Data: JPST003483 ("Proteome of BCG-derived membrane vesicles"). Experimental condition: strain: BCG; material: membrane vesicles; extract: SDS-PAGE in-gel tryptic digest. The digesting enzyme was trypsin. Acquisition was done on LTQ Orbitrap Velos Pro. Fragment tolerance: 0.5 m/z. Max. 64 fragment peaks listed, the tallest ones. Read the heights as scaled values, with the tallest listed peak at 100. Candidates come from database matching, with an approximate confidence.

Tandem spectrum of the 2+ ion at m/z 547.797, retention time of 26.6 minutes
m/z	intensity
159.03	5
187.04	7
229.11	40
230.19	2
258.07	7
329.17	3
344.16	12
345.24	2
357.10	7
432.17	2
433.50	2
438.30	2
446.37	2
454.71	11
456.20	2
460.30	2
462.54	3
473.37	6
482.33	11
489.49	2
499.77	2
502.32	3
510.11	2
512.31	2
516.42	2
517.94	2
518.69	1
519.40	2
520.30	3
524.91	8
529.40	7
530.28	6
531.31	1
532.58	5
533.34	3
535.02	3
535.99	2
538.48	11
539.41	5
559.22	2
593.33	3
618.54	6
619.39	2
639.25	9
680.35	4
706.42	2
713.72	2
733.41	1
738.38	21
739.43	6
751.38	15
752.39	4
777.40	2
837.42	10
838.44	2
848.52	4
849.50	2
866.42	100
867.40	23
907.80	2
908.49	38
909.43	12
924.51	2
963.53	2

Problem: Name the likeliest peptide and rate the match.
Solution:
- SVAVVHSADPI (almost certain)

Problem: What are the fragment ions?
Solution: a2 (159.03), b2 (187.04), y2 (229.11), b3 (258.07), a4 (329.17), y3 (344.16), b4 (357.10), b5-H2O (438.30), y9(2+) (454.71), b5 (456.20), b10(2+) (482.33), y5 (502.32), parent-H2O(2+) (538.48), b6 (593.33), y6 (639.25), b7 (680.35), b8-H2O (733.41), y7 (738.38), y7 M+1 (739.43), b8 (751.38), b8 M+1 (752.39), y8 (837.42), b9-H2O (848.52), b9-H2O M+1 (849.50), b9 (866.42), b9 M+1 (867.40), y9 (908.49), y9 M+1 (909.43), b10 (963.53)

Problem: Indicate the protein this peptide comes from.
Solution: L-asparagine permease 2 (ansP2, P9WQM7), residues 477 to 487.

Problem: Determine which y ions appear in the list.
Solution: y2, y3, y5, y6, y7, y8 and y9.

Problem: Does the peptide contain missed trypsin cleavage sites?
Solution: No, none.